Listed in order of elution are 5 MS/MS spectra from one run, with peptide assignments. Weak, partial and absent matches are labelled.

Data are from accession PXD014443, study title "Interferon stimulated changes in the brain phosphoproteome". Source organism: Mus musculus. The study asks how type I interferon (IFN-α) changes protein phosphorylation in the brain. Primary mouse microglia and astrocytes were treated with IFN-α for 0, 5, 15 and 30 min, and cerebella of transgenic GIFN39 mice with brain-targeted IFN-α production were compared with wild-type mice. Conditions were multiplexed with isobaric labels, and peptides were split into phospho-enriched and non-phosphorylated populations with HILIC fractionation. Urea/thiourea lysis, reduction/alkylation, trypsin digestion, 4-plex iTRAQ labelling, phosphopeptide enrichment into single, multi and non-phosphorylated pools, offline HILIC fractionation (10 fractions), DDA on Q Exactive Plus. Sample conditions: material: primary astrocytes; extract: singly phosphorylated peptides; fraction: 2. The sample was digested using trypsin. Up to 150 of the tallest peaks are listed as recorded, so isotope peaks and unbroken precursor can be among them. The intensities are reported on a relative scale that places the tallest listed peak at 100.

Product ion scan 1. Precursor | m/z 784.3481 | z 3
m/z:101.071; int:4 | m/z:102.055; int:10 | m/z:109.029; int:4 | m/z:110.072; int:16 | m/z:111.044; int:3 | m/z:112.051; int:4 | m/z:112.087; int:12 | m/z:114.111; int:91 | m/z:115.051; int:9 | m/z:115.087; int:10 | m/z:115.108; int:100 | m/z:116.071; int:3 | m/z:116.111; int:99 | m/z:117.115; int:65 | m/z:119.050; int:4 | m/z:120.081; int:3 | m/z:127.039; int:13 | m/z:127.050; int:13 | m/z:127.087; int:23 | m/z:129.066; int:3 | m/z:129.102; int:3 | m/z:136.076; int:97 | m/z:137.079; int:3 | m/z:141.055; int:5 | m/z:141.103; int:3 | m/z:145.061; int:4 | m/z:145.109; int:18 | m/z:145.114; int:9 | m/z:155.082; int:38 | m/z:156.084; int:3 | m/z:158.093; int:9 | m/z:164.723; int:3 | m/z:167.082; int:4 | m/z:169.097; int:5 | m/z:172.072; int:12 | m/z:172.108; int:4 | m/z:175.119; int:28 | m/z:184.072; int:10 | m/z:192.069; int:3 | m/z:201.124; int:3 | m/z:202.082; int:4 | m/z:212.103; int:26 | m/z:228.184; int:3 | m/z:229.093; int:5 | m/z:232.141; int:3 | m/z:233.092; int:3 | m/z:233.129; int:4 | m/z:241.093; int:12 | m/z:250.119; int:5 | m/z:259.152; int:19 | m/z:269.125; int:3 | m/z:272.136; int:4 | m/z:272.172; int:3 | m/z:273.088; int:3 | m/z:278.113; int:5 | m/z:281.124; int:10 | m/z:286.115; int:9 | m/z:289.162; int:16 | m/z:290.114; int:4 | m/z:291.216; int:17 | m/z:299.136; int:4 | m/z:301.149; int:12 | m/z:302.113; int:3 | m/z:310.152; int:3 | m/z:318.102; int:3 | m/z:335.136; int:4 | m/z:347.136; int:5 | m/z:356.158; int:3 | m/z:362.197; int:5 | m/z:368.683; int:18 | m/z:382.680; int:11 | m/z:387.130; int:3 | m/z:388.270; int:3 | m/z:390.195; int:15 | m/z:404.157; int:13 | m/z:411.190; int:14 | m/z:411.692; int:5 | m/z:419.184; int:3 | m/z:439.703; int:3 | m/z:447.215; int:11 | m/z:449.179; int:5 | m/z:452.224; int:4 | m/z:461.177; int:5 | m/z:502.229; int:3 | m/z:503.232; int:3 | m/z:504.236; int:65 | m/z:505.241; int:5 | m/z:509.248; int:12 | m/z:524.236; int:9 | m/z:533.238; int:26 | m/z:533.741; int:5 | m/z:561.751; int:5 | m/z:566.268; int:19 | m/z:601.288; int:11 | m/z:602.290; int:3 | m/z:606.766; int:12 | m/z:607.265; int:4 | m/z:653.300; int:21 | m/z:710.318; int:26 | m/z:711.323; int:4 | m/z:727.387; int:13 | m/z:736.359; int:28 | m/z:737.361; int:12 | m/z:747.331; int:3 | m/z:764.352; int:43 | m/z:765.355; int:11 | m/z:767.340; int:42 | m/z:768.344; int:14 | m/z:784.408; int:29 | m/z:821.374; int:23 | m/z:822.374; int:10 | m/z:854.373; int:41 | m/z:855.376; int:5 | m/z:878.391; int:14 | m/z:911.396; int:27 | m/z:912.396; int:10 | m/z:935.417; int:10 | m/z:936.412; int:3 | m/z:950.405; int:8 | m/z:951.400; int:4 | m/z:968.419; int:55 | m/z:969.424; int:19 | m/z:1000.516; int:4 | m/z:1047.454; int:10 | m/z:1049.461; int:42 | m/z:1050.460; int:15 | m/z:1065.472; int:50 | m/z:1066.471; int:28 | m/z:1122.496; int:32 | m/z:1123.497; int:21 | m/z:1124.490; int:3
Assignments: y1 (175.12), y2 (232.14), y3 (289.16), y4 (452.22), y5 (509.25), y6 (566.27), y7 (653.30), y8 (710.32), y9 (767.34), y10 (854.37), y11 (911.40), y12 (968.42), b1 (259.15), b2 (390.20), b3 (447.22), b4 (504.24), b5 (601.29), b6 (764.35), b7 (821.37), b8 (878.39), b9 (935.42), b10 (1049.46), y1-17 (158.09), y3-17 (272.14), y12-18 (950.41), b6-17 (747.33), a2 (362.20), a6 (736.36), internal-GG (115.05), internal-GS-18 (127.05), internal-GP-28 (127.09), internal-GS (145.06), internal-GP (155.08), internal-GN (172.07), internal-GGS-18 (184.07), internal-GGS (202.08), internal-GGP (212.10), internal-GGN (229.09), internal-NY-28 (250.12), internal-NY (278.11), internal-GGGN (286.12), internal-GNY (335.14), immonium R-17 (112.09), immonium Y (136.08), cleaved tag (145.11), reporter (114.11), reporter (115.11), reporter (116.11), reporter (117.12), immonium Y+i (137.08), internal-GP+i (156.08), b4+i (505.24), b5+i (602.29), y8+i (711.32), a6+i (737.36), b6+i (765.36), y9+i (768.34), b7+i (822.37), y10+i (855.38), y11+i (912.40), b9+i (936.41), y12-18+i (951.40), y12+i (969.42), b10+i (1050.46)
Sequence: [iTRAQ4plex]-NMGGPYGGGNYGP[Oxidation]GGSGGSGGYGGR via the M+1 peak (confidence 99%)
Calculated mass: 2348.9951 Da

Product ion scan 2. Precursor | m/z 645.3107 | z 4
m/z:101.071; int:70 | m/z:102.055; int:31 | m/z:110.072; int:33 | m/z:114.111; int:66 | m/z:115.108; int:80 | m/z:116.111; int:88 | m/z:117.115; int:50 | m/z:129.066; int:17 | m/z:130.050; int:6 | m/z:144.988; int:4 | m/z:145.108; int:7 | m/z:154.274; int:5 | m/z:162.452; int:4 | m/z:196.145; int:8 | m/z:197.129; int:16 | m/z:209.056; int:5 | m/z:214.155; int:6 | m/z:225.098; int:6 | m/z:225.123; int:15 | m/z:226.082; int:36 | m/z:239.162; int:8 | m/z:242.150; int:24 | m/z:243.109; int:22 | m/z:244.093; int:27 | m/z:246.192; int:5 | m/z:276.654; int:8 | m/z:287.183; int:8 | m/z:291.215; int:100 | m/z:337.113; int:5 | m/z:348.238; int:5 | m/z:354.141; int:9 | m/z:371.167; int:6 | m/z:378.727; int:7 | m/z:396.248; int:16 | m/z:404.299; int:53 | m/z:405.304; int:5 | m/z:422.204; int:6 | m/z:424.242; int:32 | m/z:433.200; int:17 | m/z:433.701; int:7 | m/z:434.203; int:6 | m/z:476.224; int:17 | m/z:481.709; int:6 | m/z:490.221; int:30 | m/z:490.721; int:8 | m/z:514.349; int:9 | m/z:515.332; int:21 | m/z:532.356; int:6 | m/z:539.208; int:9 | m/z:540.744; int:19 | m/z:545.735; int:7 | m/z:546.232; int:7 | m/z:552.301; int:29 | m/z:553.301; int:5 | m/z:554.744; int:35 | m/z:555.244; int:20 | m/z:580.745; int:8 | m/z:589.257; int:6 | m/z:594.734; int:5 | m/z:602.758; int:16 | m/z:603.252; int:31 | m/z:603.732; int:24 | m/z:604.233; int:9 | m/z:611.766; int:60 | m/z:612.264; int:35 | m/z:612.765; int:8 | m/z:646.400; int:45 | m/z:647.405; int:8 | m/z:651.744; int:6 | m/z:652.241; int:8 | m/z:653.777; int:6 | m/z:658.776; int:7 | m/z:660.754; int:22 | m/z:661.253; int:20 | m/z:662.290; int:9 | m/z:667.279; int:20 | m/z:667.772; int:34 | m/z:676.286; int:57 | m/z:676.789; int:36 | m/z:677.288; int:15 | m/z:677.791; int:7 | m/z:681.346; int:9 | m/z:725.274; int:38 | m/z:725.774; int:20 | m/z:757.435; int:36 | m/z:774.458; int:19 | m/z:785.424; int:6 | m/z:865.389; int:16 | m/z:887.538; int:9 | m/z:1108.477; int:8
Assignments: y1 (291.22), y2 (404.30), y3 (532.36), y5 (774.46), y6 (887.54), b2 (287.18), b3 (424.24), b4 (552.30), b4^2 (276.65), b5 (681.35), b8^2 (539.21), b9^2 (603.73), b10^2 (660.75), b11^2 (725.27), y3-18 (514.35), y3-17 (515.33), y5-17 (757.44), b7-98 (865.39), b7-98^2 (433.20), b8-98^2 (490.22), b9-98 (1108.48), b9-98^2 (554.74), b10-98^2 (611.77), b10-18^2 (651.74), b10-17^2 (652.24), b11-98^2 (676.29), a3 (396.25), internal-IQ-28 (214.16), internal-NE-18 (226.08), internal-IQ (242.15), internal-QN (243.11), internal-NE (244.09), internal-QNQ (371.17), immonium Q (101.07), immonium E (102.06), immonium H (110.07), cleaved tag (145.11), reporter (114.11), reporter (115.11), reporter (116.11), reporter (117.12), y2+i (405.30), b7-98^2+i (433.70), b7-98^2+2i (434.20), b8-98^2+i (490.72), b4+i (553.30), b9-98^2+i (555.24), b9^2+i (604.23), b10-98^2+i (612.26), b10-98^2+2i (612.77), b10^2+i (661.25), b11-98^2+i (676.79), b11-98^2+2i (677.29), b11-98^2+3i (677.79), b11^2+i (725.77)
Sequence: [iTRAQ4plex]-AAHQES[Phospho]DNENEIQIQNQLK[iTRAQ4plex] via the M+1 peak (confidence 98%)
Calculated mass: 2576.2112 Da
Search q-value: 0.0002

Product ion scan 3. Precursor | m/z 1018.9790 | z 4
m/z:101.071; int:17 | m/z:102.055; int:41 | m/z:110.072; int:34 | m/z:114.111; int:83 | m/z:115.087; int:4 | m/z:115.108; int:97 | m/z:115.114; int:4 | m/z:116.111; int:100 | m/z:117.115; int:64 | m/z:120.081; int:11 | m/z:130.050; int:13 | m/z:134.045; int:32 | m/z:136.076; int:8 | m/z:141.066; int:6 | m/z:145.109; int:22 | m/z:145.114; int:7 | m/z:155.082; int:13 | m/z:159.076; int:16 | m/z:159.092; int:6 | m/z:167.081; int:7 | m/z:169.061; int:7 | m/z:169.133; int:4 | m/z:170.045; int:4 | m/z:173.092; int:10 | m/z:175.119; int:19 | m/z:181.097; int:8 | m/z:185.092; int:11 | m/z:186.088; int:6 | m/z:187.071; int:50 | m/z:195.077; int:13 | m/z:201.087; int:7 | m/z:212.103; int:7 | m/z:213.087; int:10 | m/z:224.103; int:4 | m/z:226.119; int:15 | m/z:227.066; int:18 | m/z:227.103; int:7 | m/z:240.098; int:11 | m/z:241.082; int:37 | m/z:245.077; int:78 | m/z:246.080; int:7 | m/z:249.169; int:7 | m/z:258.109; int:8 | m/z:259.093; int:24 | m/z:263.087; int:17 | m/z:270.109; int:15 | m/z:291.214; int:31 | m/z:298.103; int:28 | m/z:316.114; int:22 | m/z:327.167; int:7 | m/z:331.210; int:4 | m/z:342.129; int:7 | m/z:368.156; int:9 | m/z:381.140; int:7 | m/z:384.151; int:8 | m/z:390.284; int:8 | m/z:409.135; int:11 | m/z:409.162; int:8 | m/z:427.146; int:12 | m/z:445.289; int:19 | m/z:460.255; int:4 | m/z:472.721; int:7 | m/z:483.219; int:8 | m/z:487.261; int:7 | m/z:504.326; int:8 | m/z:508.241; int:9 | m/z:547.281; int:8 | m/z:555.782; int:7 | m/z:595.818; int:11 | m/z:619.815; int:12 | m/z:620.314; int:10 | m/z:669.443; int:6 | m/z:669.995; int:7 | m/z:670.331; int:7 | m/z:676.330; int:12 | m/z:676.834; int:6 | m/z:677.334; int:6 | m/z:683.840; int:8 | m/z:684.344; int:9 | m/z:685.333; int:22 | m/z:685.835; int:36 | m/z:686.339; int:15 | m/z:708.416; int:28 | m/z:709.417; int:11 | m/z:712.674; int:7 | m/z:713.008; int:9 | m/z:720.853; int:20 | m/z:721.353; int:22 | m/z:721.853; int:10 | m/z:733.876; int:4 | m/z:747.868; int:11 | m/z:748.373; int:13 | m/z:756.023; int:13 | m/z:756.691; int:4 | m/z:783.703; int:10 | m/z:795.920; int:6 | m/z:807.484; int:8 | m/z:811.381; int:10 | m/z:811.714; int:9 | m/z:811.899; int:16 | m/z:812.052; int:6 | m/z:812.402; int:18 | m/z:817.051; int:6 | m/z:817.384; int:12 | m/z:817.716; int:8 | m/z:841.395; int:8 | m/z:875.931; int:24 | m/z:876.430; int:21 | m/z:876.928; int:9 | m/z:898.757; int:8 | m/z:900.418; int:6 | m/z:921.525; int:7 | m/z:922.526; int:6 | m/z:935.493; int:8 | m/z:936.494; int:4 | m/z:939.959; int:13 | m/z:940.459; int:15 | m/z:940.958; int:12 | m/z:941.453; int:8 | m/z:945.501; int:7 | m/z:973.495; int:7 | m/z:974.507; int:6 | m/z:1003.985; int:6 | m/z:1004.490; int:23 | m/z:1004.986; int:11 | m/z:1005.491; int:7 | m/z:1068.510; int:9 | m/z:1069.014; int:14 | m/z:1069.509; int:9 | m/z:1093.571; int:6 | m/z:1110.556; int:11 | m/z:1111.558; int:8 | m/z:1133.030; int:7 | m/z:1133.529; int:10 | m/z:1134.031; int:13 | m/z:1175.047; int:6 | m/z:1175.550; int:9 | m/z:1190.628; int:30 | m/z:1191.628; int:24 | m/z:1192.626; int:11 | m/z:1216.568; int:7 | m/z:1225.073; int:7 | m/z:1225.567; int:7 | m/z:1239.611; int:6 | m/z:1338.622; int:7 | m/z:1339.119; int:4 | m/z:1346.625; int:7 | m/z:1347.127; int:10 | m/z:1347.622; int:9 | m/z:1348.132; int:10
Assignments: y1 (134.05), y2 (263.09), b7 (973.50), b8 (1110.56), b8^2 (555.78), b9^2 (619.82), b10^2 (683.84), b11^2 (747.87), b12^2 (811.90), b13^2 (875.93), b14^2 (939.96), b15^2 (1003.99), b16^2 (1068.51), b16^3 (712.67), b17^2 (1133.03), y2-18 (245.08), b18-17^2 (1175.05), b19-18^2 (1225.07), b22-18^2 (1346.63), a7 (945.50), internal-GEE-18 (298.10), internal-GEE (316.11), immonium Q (101.07), immonium E (102.06), immonium H (110.07), cleaved tag (145.11), reporter (114.11), reporter (115.11), reporter (115.11), reporter (116.11), reporter (117.12), y2-18+i (246.08), b9^2+i (620.31), b10^2+i (684.34), b16^3+i (713.01), b11^2+i (748.37), b12^2+i (812.40), b13^2+i (876.43), b13^2+2i (876.93), b14^2+i (940.46), b14^2+2i (940.96), b14^2+3i (941.45), b7+i (974.51), b15^2+i (1004.49), b15^2+2i (1004.99), b15^2+3i (1005.49), b16^2+i (1069.01), b16^2+2i (1069.51), b8+i (1111.56), b17^2+i (1133.53), b17^2+2i (1134.03), b18-17^2+i (1175.55), b19-18^2+i (1225.57), b22-18^2+i (1347.13), b22-18^2+2i (1347.62), b22-18^2+3i (1348.13)
Sequence: [iTRAQ4plex]-RAAC[Carbamidomethyl]EQLHQQQQQQQEETTAATLLLQGEEEGEED via the M+3 peak (confidence 85%)
Calculated mass: 4068.8689 Da

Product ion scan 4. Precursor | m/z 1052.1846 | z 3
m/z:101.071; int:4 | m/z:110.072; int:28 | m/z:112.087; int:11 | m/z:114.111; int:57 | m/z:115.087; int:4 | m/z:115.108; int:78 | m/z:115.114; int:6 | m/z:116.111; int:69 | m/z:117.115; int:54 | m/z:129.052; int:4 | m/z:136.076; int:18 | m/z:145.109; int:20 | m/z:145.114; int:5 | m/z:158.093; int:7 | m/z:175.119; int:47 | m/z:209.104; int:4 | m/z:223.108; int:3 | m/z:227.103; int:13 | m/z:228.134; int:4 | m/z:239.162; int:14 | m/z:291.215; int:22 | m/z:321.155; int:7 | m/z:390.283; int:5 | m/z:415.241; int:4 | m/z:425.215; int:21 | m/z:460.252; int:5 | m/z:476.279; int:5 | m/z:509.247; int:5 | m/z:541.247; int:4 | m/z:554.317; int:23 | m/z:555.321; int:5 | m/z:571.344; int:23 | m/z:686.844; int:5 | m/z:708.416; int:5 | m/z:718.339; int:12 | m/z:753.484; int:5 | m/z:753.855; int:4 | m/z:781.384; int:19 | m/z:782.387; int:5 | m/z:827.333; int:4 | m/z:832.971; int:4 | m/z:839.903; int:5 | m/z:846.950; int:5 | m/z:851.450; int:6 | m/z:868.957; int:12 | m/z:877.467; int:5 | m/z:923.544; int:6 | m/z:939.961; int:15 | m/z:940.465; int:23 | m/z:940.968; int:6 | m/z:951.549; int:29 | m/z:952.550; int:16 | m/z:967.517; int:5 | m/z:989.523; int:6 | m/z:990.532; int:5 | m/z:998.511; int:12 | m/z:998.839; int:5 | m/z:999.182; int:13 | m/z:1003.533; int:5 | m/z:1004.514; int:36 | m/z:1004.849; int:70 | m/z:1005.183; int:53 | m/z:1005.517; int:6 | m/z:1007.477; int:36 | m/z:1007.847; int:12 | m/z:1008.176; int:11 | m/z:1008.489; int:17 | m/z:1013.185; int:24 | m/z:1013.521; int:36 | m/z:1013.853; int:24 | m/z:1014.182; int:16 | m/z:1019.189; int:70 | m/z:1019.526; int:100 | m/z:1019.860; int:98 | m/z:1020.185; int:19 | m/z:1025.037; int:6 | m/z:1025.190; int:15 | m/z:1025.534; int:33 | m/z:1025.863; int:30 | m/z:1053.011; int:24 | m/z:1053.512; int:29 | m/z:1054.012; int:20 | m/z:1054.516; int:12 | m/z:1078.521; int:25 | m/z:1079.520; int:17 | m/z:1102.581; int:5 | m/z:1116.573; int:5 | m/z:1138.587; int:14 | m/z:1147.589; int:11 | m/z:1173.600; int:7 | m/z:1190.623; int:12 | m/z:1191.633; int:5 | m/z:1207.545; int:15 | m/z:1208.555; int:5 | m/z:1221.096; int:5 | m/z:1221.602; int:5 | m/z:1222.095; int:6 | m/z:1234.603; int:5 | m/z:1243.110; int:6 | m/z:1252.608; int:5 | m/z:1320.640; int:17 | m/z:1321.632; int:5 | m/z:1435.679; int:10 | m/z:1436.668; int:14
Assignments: y1 (175.12), y3 (425.22), y6 (781.38), y8 (1007.48), y9 (1078.52), y10 (1207.55), y11 (1320.64), y12 (1435.68), y12^2 (718.34), y14^2 (839.90), y16^2 (939.96), b4 (415.24), b5 (571.34), y1-17 (158.09), y2-17 (321.16), y22-98^2 (1243.11), b5-17 (554.32), b9-98 (951.55), b9-98^2 (476.28), b18-98^2 (989.52), b19-98^2 (1025.04), prec-98^3 (1019.19), internal-PE (227.10), internal-VQ (228.13), immonium Q (101.07), immonium R-17 (112.09), immonium Y (136.08), cleaved tag (145.11), reporter (114.11), reporter (115.11), reporter (115.11), reporter (116.11), reporter (117.12), b5-17+i (555.32), y6+i (782.39), y16^2+i (940.47), y16^2+2i (940.97), b9-98+i (952.55), y8+i (1008.49), prec-98^3+i (1019.53), prec-98^3+2i (1019.86), prec-98^3+3i (1020.19), b19-98^2+i (1025.53), y9+i (1079.52), y10+i (1208.56), y11+i (1321.63)
Sequence: [iTRAQ4plex]-AAGARPLTS[Phospho]PESLSRDLEAPEVQESYR via the M+1 peak (confidence 90%); else [iTRAQ4plex]-AAGARPLT[Phospho]SPESLSRDLEAPEVQESYR via the M+1 peak (confidence 10%)
Same sequence; the site is what is uncertain.
Calculated mass: 3152.5261 Da

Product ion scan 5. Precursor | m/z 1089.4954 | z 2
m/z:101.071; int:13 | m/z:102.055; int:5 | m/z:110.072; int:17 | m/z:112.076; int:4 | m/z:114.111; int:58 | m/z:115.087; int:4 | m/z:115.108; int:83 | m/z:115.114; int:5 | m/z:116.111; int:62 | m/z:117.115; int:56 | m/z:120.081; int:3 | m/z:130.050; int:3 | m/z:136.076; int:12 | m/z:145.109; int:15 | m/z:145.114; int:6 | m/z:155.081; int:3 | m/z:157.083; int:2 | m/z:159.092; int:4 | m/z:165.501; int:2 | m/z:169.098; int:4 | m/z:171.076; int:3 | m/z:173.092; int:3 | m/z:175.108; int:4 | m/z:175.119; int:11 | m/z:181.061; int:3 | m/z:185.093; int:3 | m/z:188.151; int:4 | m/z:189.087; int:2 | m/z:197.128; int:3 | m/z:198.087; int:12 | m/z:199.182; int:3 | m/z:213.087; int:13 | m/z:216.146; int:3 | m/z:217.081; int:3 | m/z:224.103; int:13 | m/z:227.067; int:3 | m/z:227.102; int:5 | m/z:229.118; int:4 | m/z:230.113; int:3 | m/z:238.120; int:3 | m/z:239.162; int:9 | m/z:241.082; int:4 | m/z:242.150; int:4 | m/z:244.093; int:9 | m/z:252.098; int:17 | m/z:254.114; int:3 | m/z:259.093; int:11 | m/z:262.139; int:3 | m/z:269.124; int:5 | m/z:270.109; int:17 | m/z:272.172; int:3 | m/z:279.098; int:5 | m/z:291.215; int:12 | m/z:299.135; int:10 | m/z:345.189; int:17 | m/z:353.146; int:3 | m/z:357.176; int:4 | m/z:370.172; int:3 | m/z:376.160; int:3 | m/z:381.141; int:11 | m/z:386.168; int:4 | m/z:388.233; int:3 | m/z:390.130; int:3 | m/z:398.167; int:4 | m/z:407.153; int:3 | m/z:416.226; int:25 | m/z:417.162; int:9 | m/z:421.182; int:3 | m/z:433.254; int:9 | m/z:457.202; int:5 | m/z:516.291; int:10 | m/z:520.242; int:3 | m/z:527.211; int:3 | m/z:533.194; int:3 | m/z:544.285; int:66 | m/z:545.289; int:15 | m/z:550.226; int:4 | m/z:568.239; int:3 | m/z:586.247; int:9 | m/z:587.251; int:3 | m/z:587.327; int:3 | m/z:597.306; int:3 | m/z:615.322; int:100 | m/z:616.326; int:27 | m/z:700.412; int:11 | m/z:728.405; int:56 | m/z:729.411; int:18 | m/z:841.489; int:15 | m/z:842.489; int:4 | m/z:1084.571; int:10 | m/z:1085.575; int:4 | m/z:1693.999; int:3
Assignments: b1 (216.15), b2 (345.19), b3 (416.23), b4 (544.29), b5 (615.32), b6 (728.41), b7 (841.49), b9 (1084.57), y1-18 (130.05), y2-18 (259.09), y4-98 (417.16), b5-18 (597.31), a1 (188.15), a3 (388.23), a4 (516.29), a5 (587.33), a6 (700.41), internal-ST-18 (171.08), internal-ST (189.09), internal-TQ (230.11), internal-LQ (242.15), internal-QD (244.09), internal-DY (279.10), internal-LQD (357.18), internal-QDY (407.15), internal-LQDY (520.24), immonium Q (101.07), immonium E (102.06), immonium Y (136.08), cleaved tag (145.11), reporter (114.11), reporter (115.11), reporter (115.11), reporter (116.11), reporter (117.12), b4+i (545.29), b5+i (616.33), b6+i (729.41), b7+i (842.49), b9+i (1085.58)
Sequence: [iTRAQ4plex]-AEAQALLQDYVSTQS[Phospho]AEE via the M+1 peak (confidence 45%); else [iTRAQ4plex]-AEAQALLQDYVS[Phospho]TQSAEE via the M+1 peak (confidence 25%); else [iTRAQ4plex]-AEAQALLQDYVST[Phospho]QSAEE via the M+1 peak (confidence 10%)
Same sequence; the site is what is uncertain.